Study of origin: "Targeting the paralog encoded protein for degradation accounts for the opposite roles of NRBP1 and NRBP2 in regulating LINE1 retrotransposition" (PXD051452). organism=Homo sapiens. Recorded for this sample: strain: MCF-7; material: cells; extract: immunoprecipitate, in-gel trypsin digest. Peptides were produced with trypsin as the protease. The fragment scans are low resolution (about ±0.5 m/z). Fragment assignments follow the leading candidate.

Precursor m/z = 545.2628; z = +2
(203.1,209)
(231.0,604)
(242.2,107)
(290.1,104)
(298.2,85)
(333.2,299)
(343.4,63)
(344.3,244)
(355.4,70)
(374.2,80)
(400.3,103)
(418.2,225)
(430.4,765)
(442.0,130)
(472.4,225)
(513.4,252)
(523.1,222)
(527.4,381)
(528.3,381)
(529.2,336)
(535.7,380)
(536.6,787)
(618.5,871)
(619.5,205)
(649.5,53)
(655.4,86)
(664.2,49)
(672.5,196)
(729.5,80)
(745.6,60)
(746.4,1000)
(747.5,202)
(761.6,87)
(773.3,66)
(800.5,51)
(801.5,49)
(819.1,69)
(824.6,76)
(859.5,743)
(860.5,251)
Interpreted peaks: y2 +DR = 290.1, y3 +Q = 418.2, y5 +AE = 618.5, y6 +Q = 746.4, y7 +I = 859.5, y7++ = 430.4, b2 +SE[+14.0157] = 231.0, b3 +I = 344.3, b4 +Q = 472.4, b6 +AE = 672.5, b7 +Q = 800.5, y3-H2O = 400.3, y6-NH3 = 729.5, b6-NH3 = 655.4, a2 = 203.1, precursor-H2O++ = 536.6, y5 13C = 619.5, y6 13C = 747.5, y7 13C = 860.5
Candidate peptides:
  SE[+14.0157]IQAEQDR - very likely
Chemical formula: C43H72N14O19 | Calculated mass: 1088.5098 Da | Precursor mass error: +1.1 ppm | Intensity explained: 68% | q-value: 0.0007 | Source protein: MICOS complex subunit MIC60 (IMMT, Q16891) | Protein positions: 458-466 | Species: Homo sapiens | Stretches of unproven order: S1-E2, A5-E6, D8-R9